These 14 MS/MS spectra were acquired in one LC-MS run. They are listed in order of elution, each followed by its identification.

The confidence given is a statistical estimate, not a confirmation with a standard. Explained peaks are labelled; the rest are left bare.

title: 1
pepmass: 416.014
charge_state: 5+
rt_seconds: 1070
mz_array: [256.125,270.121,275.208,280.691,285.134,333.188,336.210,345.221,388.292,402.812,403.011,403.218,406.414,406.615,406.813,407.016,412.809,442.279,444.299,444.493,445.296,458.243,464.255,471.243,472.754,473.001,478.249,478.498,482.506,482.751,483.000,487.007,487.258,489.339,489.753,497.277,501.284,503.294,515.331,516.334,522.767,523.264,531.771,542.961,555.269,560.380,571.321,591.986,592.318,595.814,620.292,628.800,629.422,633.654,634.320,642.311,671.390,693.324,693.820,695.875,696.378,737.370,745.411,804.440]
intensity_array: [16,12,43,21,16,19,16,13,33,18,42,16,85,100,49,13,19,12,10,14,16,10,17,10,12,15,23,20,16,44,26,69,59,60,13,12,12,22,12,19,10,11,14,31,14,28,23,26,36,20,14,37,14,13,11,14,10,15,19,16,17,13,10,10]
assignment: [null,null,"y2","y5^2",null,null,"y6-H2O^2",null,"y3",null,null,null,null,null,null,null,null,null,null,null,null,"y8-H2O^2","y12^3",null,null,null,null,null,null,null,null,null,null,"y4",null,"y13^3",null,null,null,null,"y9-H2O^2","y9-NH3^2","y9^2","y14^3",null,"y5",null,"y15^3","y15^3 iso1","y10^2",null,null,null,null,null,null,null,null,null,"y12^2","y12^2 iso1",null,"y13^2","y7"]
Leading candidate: MGNFHVSIKEEDEATLKK, very high

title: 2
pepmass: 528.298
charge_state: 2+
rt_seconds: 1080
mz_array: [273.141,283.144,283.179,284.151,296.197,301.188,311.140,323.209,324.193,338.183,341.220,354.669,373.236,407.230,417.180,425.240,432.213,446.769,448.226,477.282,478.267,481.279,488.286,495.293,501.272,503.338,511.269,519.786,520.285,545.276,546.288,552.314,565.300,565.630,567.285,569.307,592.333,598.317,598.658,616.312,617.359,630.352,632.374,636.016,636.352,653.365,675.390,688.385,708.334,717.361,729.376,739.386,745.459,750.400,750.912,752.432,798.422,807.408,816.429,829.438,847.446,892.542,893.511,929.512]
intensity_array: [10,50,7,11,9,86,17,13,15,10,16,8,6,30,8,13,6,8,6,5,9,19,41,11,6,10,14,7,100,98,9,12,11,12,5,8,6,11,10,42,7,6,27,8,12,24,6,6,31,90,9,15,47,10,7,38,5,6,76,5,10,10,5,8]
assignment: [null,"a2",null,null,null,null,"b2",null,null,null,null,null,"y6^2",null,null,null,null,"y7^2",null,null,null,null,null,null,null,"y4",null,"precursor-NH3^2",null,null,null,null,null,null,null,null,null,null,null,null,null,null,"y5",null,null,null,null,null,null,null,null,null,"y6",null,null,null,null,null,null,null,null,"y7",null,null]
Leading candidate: YFLETVRK, high
Apparently also in the isolation window: QLVTAPM(ox)PGK, charge 2, m/z 529.29; its peaks: 301.188 [y3]; 341.220 [b3]; 448.226 [y4]; 545.276 [y5]; 616.312 [y6]; 717.361 [y7]; 816.429 [y8]; 929.512 [y9]

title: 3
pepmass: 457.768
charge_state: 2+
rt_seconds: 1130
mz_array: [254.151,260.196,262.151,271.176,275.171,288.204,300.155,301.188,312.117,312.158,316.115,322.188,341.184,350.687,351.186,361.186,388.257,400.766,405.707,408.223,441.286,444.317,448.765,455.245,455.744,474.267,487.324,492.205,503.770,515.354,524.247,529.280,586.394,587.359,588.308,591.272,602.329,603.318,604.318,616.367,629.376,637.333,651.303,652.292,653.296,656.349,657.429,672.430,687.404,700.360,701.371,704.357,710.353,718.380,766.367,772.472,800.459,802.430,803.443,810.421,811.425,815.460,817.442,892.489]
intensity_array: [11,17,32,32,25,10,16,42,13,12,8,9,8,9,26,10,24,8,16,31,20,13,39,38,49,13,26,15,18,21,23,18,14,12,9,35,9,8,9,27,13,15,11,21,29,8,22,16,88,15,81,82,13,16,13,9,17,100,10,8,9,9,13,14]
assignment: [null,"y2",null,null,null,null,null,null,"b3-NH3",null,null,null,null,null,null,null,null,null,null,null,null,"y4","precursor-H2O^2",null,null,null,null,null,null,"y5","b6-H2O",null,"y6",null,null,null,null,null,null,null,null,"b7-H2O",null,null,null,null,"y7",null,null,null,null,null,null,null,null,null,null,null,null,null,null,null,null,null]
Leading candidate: QEAAAALLK, high
Apparently also in the isolation window: VLLVDDSR, charge 2, m/z 458.76; its peaks: 262.151 [y2]; 492.205 [y4]; 591.272 [y5]; 704.357 [y6]; 817.442 [y7]

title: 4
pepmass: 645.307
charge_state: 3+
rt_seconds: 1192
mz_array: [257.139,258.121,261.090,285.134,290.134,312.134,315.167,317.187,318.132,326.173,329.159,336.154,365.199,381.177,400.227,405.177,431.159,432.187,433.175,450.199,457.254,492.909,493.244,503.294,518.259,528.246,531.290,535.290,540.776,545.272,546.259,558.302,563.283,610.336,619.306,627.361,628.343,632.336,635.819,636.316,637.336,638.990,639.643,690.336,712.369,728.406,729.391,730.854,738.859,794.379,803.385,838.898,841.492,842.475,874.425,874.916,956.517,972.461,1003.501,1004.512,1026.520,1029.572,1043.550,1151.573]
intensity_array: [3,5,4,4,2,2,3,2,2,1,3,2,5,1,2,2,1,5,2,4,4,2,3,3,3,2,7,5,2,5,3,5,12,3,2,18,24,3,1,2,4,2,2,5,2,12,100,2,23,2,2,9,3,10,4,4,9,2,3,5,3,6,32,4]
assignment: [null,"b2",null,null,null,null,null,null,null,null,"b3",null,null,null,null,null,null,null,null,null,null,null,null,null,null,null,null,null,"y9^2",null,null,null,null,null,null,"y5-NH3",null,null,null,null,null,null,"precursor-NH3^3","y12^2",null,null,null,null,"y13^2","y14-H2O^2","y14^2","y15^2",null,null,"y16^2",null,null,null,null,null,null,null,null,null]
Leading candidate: WAAEPPSDYGESAELRR, high

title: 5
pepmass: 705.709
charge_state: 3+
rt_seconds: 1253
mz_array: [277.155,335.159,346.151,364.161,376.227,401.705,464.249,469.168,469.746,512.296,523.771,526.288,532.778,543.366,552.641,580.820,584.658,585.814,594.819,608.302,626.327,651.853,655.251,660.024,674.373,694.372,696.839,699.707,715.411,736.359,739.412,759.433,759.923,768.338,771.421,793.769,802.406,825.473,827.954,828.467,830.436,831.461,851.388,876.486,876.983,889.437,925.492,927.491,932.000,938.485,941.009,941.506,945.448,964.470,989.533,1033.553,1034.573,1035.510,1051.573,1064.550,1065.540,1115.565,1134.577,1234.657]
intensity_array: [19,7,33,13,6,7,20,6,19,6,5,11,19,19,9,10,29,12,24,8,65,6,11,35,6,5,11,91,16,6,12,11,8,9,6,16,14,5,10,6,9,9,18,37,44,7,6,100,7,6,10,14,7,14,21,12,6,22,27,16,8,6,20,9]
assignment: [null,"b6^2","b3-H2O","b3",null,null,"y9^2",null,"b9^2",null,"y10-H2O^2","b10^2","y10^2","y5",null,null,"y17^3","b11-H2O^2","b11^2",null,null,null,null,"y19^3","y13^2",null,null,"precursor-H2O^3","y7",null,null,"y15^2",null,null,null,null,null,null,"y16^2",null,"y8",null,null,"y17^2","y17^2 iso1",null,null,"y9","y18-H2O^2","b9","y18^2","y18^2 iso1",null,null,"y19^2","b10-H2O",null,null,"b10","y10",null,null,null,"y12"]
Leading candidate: HPEPHAVLGIHPDGDGVVIR, very high

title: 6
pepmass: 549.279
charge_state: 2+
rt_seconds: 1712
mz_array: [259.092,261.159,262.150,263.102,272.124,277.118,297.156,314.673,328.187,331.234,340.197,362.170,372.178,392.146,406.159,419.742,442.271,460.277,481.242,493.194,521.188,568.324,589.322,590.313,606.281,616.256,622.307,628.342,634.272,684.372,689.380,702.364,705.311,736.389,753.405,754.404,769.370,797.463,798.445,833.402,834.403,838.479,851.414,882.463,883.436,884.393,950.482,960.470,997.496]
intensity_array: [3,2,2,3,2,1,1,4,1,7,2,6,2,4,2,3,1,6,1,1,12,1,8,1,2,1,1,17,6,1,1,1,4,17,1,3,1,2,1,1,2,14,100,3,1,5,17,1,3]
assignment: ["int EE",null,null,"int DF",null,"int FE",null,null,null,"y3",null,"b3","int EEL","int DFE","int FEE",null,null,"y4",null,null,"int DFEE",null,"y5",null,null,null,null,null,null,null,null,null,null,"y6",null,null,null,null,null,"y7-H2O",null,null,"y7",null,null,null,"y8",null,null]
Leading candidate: FVDFEELAK, very high

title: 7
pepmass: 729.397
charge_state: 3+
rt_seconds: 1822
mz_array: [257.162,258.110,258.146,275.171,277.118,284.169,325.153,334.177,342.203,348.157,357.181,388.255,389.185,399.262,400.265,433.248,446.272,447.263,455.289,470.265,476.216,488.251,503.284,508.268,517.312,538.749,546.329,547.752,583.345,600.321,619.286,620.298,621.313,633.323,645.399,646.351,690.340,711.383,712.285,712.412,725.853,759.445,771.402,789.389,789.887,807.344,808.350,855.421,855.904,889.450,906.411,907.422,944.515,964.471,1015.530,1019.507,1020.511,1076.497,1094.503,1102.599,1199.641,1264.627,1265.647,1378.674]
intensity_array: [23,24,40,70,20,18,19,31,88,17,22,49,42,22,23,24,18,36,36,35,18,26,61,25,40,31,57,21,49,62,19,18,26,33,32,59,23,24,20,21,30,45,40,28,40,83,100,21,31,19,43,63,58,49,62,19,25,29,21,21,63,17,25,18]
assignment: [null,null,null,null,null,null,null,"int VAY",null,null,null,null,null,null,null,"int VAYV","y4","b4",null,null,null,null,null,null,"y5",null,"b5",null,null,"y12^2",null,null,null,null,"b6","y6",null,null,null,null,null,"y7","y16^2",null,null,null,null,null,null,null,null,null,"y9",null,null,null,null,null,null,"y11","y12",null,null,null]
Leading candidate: LVAYVVPSSAPSAGQLEASALR, high
Apparently also in the isolation window: AFEQMGAAGGPFLVGMGDYHK, charge 3, m/z 728.34; its peaks: 348.157 [b3]; 476.216 [b4]; 619.286 [y5]; 807.344 [y7]; 906.411 [y8]; 1019.507 [y9]

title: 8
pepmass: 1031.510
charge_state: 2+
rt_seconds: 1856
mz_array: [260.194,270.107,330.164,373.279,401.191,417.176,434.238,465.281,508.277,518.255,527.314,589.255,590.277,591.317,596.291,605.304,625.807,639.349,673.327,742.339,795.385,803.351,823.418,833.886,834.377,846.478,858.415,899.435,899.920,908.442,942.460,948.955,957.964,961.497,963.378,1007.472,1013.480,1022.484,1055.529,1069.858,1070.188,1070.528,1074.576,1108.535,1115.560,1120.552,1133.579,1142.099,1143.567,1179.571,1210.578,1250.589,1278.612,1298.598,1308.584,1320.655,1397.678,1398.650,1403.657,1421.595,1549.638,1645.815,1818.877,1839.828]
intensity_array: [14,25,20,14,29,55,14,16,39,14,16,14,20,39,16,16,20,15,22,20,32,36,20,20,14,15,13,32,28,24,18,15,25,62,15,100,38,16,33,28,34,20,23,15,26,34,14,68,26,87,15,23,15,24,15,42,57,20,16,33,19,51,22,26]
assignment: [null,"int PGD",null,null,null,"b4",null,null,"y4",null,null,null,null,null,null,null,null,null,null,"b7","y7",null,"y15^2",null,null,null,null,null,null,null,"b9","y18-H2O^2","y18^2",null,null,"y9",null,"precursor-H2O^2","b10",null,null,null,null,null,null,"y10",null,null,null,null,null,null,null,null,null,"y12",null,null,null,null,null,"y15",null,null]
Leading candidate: FPGDPEVSLLPDGTEPTYK, high

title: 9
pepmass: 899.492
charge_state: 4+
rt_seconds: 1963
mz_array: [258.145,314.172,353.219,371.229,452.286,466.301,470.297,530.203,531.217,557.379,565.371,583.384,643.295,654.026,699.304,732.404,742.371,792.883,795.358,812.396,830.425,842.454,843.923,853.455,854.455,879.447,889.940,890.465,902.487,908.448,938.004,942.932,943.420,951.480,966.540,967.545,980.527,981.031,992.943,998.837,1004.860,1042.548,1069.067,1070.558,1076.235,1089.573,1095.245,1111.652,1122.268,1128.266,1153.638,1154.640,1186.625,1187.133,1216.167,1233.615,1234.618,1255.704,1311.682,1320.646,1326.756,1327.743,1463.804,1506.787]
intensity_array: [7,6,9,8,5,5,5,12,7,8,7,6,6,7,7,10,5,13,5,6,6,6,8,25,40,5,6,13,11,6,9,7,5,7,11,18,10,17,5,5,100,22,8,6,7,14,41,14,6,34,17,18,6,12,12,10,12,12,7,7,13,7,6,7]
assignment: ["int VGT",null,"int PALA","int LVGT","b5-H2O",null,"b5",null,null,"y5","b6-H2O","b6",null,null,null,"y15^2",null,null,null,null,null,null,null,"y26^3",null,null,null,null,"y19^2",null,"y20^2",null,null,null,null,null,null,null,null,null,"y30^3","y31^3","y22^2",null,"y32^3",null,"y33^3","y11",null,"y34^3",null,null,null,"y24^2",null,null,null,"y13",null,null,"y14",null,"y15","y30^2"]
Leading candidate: VLVGTLPEDLQGHVYVAGPSVHAGSPALASDGLVLR, high

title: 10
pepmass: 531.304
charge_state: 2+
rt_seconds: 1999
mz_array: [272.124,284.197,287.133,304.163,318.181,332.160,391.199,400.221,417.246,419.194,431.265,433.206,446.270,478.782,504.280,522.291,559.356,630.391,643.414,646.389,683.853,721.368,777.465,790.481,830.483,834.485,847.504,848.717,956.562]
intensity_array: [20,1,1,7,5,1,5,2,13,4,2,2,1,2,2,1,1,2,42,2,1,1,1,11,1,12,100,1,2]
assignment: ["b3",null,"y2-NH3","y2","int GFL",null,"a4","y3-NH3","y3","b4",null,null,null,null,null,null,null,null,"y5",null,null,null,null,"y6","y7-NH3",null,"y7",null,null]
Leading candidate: DVGFLLIER, very high
Apparently also in the isolation window: LIGFALGTLR, charge 2, m/z 530.83; its peaks: 284.197 [b3]; 431.265 [b4]; 446.270 [y4]; 559.356 [y5]; 630.391 [y6]; 777.465 [y7]; 834.485 [y8]

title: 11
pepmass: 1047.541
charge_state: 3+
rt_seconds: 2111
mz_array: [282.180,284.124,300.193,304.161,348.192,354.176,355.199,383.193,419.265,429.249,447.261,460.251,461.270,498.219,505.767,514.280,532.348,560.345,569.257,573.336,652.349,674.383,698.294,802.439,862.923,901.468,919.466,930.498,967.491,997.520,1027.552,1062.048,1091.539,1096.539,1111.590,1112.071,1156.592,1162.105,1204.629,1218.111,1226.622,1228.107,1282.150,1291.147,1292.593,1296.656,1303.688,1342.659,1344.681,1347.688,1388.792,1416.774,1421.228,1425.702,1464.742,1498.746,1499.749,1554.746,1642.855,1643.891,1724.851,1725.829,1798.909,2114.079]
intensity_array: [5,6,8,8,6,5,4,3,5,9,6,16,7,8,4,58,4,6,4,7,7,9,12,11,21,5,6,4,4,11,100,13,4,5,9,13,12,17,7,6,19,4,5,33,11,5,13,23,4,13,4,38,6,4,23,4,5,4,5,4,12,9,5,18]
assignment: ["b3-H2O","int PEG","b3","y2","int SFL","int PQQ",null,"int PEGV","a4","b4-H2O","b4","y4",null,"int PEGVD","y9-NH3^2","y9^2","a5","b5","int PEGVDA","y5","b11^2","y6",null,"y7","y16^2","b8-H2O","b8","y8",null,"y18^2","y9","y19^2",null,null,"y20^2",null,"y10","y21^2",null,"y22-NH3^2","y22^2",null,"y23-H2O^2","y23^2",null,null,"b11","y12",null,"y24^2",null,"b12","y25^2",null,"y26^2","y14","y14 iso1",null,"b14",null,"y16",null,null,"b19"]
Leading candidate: LVSFLEETVERLPEGVDAEPQQTIGVER, very high

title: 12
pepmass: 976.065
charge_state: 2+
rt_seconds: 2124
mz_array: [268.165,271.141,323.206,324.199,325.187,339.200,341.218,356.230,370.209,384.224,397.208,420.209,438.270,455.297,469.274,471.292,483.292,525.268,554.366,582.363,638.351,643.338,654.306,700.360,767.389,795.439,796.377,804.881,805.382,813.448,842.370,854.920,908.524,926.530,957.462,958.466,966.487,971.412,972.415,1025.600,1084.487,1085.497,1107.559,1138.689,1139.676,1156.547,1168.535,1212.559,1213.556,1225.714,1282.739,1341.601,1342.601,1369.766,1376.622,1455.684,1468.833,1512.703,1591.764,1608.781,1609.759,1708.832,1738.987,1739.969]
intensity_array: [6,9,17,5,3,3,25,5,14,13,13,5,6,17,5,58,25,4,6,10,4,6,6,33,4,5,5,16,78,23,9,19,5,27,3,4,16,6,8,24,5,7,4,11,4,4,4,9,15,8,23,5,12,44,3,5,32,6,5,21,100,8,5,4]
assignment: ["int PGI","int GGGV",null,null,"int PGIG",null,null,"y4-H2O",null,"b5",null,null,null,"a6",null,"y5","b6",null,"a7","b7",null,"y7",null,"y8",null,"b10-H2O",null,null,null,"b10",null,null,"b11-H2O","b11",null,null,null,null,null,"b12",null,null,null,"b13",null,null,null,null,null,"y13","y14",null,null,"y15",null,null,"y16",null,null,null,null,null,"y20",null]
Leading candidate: VLGGGVVSGSIVLLGGDPGIGK, very high
Apparently also in the isolation window: QIVPGLEGALEGMSFGESK, charge 2, m/z 974.99; its peaks: 341.218 [b3]; 420.209 [y4]; 438.270 [b4]; 654.306 [y6]; 842.370 [y8]; 971.412 [y9]; 1212.559 [y12]; 1341.601 [y13]

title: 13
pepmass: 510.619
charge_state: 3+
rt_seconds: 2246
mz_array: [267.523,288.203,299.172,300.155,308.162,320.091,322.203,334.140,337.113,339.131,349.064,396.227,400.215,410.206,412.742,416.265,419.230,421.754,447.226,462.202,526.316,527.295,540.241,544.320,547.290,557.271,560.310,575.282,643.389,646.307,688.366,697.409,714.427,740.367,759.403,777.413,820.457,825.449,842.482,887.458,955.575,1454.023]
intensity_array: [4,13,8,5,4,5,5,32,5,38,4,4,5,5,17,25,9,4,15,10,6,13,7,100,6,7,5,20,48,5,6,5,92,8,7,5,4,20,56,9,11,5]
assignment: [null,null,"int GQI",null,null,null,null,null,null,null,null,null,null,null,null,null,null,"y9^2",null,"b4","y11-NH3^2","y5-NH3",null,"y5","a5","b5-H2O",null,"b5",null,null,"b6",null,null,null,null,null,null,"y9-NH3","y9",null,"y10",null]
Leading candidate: M(ox)TNVLILGAGGQIAR, high

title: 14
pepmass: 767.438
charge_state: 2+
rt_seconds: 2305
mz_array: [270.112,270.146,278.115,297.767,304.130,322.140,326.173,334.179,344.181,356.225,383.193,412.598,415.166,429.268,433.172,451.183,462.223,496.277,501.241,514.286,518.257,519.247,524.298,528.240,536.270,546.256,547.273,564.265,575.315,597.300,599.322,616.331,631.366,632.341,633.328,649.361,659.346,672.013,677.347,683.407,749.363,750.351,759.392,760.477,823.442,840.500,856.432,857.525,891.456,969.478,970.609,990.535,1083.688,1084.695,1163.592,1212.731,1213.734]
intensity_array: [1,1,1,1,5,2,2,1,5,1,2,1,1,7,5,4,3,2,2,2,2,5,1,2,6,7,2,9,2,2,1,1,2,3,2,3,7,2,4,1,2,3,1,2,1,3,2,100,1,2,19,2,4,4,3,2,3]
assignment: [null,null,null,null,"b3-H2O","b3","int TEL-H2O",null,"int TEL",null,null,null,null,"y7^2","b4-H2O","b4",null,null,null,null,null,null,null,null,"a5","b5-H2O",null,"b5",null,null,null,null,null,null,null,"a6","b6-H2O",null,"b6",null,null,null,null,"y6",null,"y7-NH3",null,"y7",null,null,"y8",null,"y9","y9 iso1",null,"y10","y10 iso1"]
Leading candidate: GYTELLPPYLVLR, high

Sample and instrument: Organism: Myxococcus xanthus DK 1622. The study asks how the phosphorylated single-domain response regulator EpsW activates exopolysaccharide biosynthesis in Myxococcus xanthus. It compares whole-cell proteomes of an epsW deletion mutant and wild type, and uses MiniTurbo proximity labelling (mTurbo-EpsW versus an sfGFP-mTurbo control) in wild type, difE and difD difG mutant backgrounds to find EpsW interaction partners. Sample conditions: strain: DK1622 background; material: cells. Enzyme: trypsin. These are HCD spectra acquired on Orbitrap Exploris 480.